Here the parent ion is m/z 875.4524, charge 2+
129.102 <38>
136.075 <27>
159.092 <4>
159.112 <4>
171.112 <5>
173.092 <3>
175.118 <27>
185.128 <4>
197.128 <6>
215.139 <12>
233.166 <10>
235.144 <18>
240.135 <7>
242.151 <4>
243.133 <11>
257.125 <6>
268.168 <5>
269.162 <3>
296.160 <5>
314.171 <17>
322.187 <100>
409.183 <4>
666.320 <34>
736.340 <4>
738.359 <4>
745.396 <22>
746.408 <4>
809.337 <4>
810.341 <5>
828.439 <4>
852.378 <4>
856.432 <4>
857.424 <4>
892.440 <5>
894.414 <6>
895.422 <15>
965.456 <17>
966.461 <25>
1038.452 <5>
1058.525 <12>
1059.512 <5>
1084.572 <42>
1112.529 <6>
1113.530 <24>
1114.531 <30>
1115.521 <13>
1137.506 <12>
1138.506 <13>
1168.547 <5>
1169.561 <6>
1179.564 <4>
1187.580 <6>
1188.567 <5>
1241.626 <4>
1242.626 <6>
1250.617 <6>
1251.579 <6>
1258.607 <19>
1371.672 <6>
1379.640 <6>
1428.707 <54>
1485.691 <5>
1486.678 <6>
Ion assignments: y1 = 175.118, a2 = 233.166, y2 = 322.187, y6 = 666.320, y8 = 852.378, y9 = 965.456, b10 = 1084.572, y11 = 1179.564, b12 = 1242.626, b14 = 1428.707
Possible sequences:
1) FIPGRDVLADGTADFR: 0.90
Calculated monoisotopic mass: 1748.8846 Da | Share of listed intensity explained: 38% | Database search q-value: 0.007 | Source protein: Fe-S cluster biogenesis protein NfuA, 4Fe-4S-binding domain (SAMN04488557_3465, A0A1I7NTS0)
Likely co-fragmented peptide: EIAIAETEM(ox)PGLMATR (2+), giving b2 = 243.133, b3 = 314.171, y7 = 745.396, b8 = 857.424, y8 = 892.440

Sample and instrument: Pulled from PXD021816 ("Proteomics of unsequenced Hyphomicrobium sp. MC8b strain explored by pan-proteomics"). Sampled organism(s): Hyphomicrobium sp. MC8b. Experimental condition: strain: MC8b; material: cells; medium: mineral minimal medium; time: exponential phase; genome: PRJEB40967. Proteolysis was carried out with trypsin. Note that the instrument was Q Exactive HF.